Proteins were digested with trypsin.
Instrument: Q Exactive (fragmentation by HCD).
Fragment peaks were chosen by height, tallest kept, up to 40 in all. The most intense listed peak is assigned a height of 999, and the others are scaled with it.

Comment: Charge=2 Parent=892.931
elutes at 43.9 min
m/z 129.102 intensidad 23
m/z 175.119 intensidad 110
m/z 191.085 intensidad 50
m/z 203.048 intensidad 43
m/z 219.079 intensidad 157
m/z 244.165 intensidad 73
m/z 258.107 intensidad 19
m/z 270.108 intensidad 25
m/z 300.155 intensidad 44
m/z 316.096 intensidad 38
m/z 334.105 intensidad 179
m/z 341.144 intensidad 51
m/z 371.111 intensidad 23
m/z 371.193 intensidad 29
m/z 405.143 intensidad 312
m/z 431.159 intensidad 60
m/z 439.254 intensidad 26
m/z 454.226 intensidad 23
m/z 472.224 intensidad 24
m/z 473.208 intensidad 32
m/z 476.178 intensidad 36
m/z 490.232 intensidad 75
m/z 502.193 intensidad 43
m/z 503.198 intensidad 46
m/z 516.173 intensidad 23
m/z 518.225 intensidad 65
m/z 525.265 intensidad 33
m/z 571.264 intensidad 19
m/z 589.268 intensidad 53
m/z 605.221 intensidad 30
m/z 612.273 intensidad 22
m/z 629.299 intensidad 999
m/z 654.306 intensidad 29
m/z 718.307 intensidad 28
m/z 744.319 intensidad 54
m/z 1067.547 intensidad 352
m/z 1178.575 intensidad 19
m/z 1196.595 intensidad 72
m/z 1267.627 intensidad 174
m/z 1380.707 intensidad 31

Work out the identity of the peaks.
- y1, 175.12
- a2, 191.09
- b2, 219.08
- int. ADA, 258.11
- b3-CH4SO, 270.11
- int. DAI, 300.16
- b3-H2O, 316.10
- b3, 334.11
- b4-CH4SO, 341.14
- int. ADAI, 371.19
- b4, 405.14
- int. PLLD, 439.25
- b5-CH4SO, 454.23
- a5, 490.23
- b5, 518.23
- y10-H2O++, 525.27
- b6, 589.27
- y6-NH3, 612.27
- y6, 629.30
- b7-CH4SO, 654.31
- b7, 718.31
- y7, 744.32
- y10, 1067.55
- y11-H2O, 1178.58
- y11, 1196.60
- y12, 1267.63
- y13, 1380.71

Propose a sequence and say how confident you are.
M[Oxidation]ADAIAEPLLDPGNADR
ID confidence: 0.99

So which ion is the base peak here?
m/z 629.299 = y6; the last 6 residues (PGNADR), charge 1+.